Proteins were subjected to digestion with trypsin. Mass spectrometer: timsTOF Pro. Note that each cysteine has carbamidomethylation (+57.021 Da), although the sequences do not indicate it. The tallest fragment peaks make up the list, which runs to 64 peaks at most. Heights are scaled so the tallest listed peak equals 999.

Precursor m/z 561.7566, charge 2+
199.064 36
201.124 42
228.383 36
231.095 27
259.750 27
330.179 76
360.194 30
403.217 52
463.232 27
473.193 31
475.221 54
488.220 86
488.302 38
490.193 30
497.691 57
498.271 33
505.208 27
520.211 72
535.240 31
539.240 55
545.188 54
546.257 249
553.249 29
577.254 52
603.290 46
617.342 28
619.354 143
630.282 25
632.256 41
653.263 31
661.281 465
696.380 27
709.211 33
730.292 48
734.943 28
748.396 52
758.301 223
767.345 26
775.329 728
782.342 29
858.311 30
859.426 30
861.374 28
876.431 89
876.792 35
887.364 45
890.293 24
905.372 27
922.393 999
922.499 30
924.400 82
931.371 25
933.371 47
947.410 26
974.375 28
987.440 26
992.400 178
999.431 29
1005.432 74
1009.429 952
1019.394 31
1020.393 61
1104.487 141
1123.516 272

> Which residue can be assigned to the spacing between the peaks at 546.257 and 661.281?
Observed difference: 115.024. Matching residue: aspartate (D). Residue mass: 115.027.

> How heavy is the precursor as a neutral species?
1121.499 Da. Working: subtract the proton mass 1.00728 from the m/z, then multiply by 2.

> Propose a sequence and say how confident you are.
* ISFNDADANR 99%

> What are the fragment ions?
922.393 y8
1009.429 y9
775.329 y7
661.281 y6
546.257 y5
758.301 y7-17
992.400 y9-17
330.179 b3-18
475.221 y4
577.254 b5
201.124 b2
360.194 y3
553.249 p-17^2
505.208 y9^2
905.372 y8-17
931.371 b9-17
630.282 b6-18

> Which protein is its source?
FAD-binding PCMH-type domain-containing protein (PDIGIT_LOCUS3273, A0A9W4U6C0), residues 43 to 52.

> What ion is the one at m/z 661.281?
Identity of m/z 661.281: y6 - the last 6 residues (DADANR), charge 1+.

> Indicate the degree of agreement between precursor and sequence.
The error is -10.2 ppm, given a calculated m/z of 561.7624.

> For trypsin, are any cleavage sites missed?
There are none.